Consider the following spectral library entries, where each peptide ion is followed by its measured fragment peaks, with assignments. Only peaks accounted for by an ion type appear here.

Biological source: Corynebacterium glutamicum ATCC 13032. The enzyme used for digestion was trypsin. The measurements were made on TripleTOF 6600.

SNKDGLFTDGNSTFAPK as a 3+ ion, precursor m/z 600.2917
120.082   10000 = immonium F
129.103   4685 = y(1)-H2O
130.086   1268 = y(1)-NH3
147.113   1027 = y(1)
202.083   1904 = b(2)
244.168   7769 = y(2)
315.203   2083 = y(3)
445.210   1814 = b(4)
462.267   1445 = y(4)
587.320   819 = a(6)
597.305   637 = b(6)-H2O
615.313   1836 = b(6)
650.355   1271 = y(6)
821.418   1604 = y(8)
936.447   868 = y(9)
Reliability: 99%

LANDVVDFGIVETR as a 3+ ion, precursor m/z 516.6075
120.081   7812 = immonium F
158.094   1437 = y(1)-NH3
213.158   917 = int IV
230.079   2062 = int ND
259.142   1854 = y(2)-NH3
276.168   6499 = y(2)
299.172   781 = b(3)
320.121   1249 = int DFG
329.145   2111 = int NDV
387.194   781 = y(3)-H2O
399.220   630 = int GIVE
405.206   4478 = y(3)
414.198   3113 = b(4)
504.275   10000 = y(4)
513.263   1708 = b(5)
617.370   2257 = y(5)
674.378   7979 = y(6)
821.461   2029 = y(7)
936.475   2185 = y(8)
Reliability: 99%

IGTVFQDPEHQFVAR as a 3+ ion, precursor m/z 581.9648
110.072   1726 = immonium H
120.082   3005 = immonium F
158.092   529 = y(1)-NH3
171.114   1011 = b(2)
175.120   1196 = y(1)
246.157   615 = y(2)
254.150   1255 = b(3)-H2O
266.126   700 = int HQ
272.160   618 = b(3)
276.134   828 = int FQ
345.225   560 = y(3)
379.213   529 = y(6)++
603.328   703 = y(5)-NH3
620.356   2299 = y(5)
639.290   757 = int PEHQF
740.382   567 = y(6)-NH3
757.411   3560 = y(6)
886.461   1050 = y(7)
966.480   787 = y(8)-NH3
983.504   10000 = y(8)
1098.534   1111 = y(9)
1209.570   428 = y(10)-NH3
1226.591   534 = y(10)
1373.653   659 = y(11)
Reliability: 99%